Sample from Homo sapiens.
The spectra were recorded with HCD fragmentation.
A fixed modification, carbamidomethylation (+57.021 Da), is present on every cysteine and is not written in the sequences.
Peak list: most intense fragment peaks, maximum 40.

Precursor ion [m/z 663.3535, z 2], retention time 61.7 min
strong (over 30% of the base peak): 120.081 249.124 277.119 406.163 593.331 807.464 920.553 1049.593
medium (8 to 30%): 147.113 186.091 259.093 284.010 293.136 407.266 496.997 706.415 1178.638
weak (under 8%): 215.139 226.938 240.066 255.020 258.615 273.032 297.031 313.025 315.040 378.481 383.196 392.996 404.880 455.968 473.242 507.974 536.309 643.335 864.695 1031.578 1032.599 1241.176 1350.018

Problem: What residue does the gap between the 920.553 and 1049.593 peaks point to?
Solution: The gap equals 129.040 and corresponds to glutamate (E), which has a residue mass of 129.043.

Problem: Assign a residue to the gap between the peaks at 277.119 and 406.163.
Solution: The match is glutamate (E): gap 129.044, residue mass 129.043.

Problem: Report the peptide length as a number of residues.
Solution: The peptide has 11 residues.

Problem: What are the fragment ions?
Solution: 147.113 y1 +K, 407.266 y3 +FL, 536.309 y4 +E, 593.331 y5 +G, 706.415 y6 +L, 807.464 y7 +T, 920.553 y8 +L, 1049.593 y9 +E, 1178.638 y10 +E, 277.119 b2 +FE, 406.163 b3 +E, 1031.578 y9-H2O, 249.124 a2, 215.139 LT internal, 259.093 EE internal, 120.081 immonium F

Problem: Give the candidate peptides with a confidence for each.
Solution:
* FEELTLGEFLK	near certain

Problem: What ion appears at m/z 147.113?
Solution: What appears at m/z 147.113 is y1, namely the last residue (K), charge 1+.

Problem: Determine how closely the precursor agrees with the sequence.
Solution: Theoretical m/z = 663.3530, thus error = +0.7 ppm.

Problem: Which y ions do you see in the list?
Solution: y1, y3, y4, y5, y6, y7, y8, y9 and y10.